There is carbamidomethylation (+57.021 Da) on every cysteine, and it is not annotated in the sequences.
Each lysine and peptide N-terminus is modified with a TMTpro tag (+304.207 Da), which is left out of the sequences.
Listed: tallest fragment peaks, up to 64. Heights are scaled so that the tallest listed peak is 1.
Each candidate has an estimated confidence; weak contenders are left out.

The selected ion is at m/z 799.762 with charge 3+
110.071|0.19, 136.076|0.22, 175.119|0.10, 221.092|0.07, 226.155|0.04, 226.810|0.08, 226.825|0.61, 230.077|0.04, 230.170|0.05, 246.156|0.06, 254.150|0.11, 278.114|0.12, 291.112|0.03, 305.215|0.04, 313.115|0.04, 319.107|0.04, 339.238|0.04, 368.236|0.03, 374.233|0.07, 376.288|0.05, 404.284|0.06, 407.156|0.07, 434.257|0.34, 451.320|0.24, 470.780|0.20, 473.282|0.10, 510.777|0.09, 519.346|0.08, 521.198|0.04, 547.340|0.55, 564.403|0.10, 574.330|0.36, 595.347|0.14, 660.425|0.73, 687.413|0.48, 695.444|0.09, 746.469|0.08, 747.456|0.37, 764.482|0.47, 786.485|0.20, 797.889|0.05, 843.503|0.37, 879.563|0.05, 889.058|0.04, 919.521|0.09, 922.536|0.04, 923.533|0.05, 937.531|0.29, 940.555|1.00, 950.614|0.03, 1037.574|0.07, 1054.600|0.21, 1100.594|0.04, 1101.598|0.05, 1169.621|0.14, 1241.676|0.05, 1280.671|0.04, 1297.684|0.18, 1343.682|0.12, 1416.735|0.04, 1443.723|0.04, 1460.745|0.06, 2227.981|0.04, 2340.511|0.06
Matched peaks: y1+ +R (175.119) | y2+ +A (246.156) | y4+ +NL (473.282) | y5+ +T (574.330) | y6+ +L (687.413) | y7+ +V (786.485) | y8+ +G (843.503) | y9+ +P (940.555) | y9++ (470.780) | y10+ +N (1054.600) | y11+ +D (1169.621) | y13+ +GA (1297.684) | y14+ +Y (1460.745) | b1+ +E (434.257) | b2+ +I (547.340) | b3+ +L (660.425) | b4+ +S (747.456) | b5+ +W[Trp->Kynurenin] (937.531) | b6+ +Y (1100.594) | b9+ +GAD (1343.682) | y9-H2O+ (922.536) | y9-NH3+ (923.533) | y10-NH3+ (1037.574) | y14-NH3+ (1443.723) | b5-H2O+ (919.521) | a2+ (519.346) | int(YG) (221.092) | int(DN) (230.077) | int(PGV) (254.150) | int(SW[Trp->Kynurenin]) (278.114) | int(YGAD) (407.156) | Imm-Y (136.076) | cleaved tag (305.215) | b6+ iso1 (1101.598)
Peptide call: EILSW[Trp->Kynurenin]YGADNPGVLTNLAR (highly likely, 90%)
Calculated mass: 2396.2661 Da
Cleavages seen: 16 of 18
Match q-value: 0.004
Protein: fructose-bisphosphate aldolase (fba, Q6MKP8)
Residues: 7-25
Taxon: Bdellovibrio bacteriovorus
Precursor neutral mass: 2396.264 Da

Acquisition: The peptides come from proteins digested with trypsin. Mass spectrometer: Orbitrap Fusion Lumos.